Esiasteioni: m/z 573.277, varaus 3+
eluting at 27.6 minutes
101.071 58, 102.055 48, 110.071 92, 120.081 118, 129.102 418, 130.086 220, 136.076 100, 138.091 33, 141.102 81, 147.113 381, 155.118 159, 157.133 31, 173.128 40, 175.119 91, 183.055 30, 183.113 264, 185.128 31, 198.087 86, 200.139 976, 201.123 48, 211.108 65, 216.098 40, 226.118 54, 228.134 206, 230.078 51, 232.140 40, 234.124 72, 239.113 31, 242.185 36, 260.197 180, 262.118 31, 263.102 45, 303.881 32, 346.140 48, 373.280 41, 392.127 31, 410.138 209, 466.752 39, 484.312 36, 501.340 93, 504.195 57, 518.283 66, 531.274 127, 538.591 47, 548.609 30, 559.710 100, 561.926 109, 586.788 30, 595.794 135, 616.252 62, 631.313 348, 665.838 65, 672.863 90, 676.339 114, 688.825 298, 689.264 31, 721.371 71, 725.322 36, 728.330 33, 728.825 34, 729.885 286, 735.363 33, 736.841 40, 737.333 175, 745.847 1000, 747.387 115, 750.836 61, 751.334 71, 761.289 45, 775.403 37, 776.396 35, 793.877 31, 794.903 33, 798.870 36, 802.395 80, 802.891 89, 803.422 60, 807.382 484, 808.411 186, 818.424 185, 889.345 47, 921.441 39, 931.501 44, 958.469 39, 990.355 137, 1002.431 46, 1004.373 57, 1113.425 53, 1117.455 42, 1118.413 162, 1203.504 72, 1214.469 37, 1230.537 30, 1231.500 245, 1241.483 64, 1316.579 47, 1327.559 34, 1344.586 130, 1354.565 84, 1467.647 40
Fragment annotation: imm. Q (101.071); imm. E (102.055); y1-H2O (129.102); y1-NH3 (130.086); y1 (147.113); a2 (200.139); b2-NH3 (211.108); b2 (228.134); internal ND (230.078); y2-H2O (242.185); y2 (260.197); y3 (373.280); y7++ (466.752); y4-NH3 (484.312); y4 (501.340); y8++ (531.274); y9-H2O++ (586.788); y9++ (595.794); y10++ (631.313); y11++ (688.825); y12-H2O++ (736.841); y12-NH3++ (737.333); y12++ (745.847); y6 (776.396); y13-NH3++ (793.877); y13++ (802.395); y13++ M+1 (802.891)
ID: NLNDAEERC[Carbamidomethyl]DQLIK
Posterior probability: 0.99
Lower-ranked matches: none
PTMs: carbamidomethylation on C9
Elemental formula: C69H116N22O27S
Monoisotopic mass: 1716.8101 Da
Bonds covered: 12 of 13
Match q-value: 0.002
Specificity: one end was not made by the enzyme

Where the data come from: Organism(s): Homo sapiens. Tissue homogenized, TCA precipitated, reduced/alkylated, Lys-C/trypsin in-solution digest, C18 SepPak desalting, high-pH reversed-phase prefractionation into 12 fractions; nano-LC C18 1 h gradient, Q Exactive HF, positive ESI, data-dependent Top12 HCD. Recorded for this sample: material: right atrium biopsy; clinical group: mitral valve regurgitation; fraction: 1. The protease used was trypsin. The peptide ions were fragmented by HCD.